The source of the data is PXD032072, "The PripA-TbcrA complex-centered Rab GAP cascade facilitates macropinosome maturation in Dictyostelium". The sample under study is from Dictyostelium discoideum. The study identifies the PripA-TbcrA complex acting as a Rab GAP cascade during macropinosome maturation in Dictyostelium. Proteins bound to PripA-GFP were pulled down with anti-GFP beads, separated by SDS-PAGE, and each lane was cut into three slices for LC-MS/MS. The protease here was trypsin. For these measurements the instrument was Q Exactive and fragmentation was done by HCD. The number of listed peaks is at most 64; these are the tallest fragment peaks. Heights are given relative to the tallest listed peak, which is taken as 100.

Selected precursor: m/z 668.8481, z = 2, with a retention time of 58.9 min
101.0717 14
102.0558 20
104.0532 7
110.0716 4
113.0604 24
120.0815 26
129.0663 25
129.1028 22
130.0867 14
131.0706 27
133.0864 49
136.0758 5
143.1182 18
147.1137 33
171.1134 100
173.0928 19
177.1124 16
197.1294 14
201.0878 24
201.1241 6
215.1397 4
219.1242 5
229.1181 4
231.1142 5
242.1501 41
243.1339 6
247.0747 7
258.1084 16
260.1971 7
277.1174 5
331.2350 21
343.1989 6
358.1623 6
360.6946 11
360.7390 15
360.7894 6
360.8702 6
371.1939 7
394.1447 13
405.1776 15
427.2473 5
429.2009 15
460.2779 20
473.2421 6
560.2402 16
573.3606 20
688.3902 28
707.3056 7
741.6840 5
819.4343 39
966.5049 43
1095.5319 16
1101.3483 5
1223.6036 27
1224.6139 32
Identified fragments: 101.0717 [internal GA-CO], 102.0558 [imm. E], 104.0532 [imm. M], 120.0815 [imm. F], 129.0663 [internal GA], 129.1028 [y1-H2O], 130.0867 [y1-NH3], 143.1182 [a2], 147.1137 [y1], 171.1134 [b2], 173.0928 [internal AE-CO], 201.0878 [internal AE], 201.1241 [internal DI-CO], 215.1397 [internal IE-CO], 229.1181 [internal DI], 242.1501 [b3], 243.1339 [internal IE], 247.0747 [internal MD], 258.1084 [internal GAE], 260.1971 [y2], 277.1174 [internal EF], 331.2350 [y3], 343.1989 [a4], 358.1623 [internal DIE], 371.1939 [b4], 394.1447 [internal FMD], 405.1776 [internal GAEF], 429.2009 [internal DIEA], 460.2779 [y4], 573.3606 [y5], 688.3902 [y6], 819.4343 [y7], 966.5049 [y8], 1095.5319 [y9], 1223.6036 [y11], 1224.6139 [y11 iso1]
Match: IGAEFMDIEALK
Confidence: 0.99
Modified residues: none
Formula: C60H97N13O19S
Theoretical neutral mass: 1335.6744 Da
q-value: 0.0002
Observed mass: 1335.682 Da
Order not fixed by the main ion series: none